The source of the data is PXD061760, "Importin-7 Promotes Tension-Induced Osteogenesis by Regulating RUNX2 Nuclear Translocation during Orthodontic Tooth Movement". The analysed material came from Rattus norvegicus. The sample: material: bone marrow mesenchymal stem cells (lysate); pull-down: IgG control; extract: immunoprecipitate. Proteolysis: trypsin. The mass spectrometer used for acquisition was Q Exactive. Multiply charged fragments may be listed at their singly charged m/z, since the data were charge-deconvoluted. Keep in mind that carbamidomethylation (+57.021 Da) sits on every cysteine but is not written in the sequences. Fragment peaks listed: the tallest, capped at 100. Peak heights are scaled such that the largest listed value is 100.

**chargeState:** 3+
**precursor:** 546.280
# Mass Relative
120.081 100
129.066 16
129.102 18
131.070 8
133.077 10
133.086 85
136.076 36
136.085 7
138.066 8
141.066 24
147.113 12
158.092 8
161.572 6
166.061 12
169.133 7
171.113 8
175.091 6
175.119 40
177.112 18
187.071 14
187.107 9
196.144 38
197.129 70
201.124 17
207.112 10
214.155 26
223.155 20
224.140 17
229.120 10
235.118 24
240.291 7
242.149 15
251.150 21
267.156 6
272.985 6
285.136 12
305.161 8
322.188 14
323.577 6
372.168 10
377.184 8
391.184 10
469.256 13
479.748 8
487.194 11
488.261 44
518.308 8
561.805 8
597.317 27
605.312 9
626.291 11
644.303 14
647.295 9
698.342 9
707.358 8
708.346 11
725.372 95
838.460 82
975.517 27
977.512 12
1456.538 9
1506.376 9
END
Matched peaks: 175.12 y1; 322.19 y2; 469.26 y3; 597.32 y4; 725.37 y5; 838.46 y6; 975.52 y7; 488.26 y7²⁺; 605.31 y9²⁺; 698.34 y11²⁺; 242.15 b2; 158.09 y1-NH3; 305.16 y2-NH3; 708.35 y5-NH3; 479.75 y7-NH3²⁺; 224.14 b2-H2O; 644.30 b6-H2O; 391.18 b7-H2O²⁺; 214.16 a2; 187.07 int AD; 223.16 int HL-CO; 251.15 int HL; 285.14 int FH; 372.17 int SFH; 487.19 int DSFH; 120.08 imm(F)
Candidates:
* QLADSFHLQQFFR (firm, 99%)
Mods: none | Theoretical neutral mass: 1635.8158 Da | Precursor neutral mass: 1635.818 Da | Peptide ends: one end was not made by the enzyme | Stretches of unproven order: Q1-L2, A3-D4, S5-F6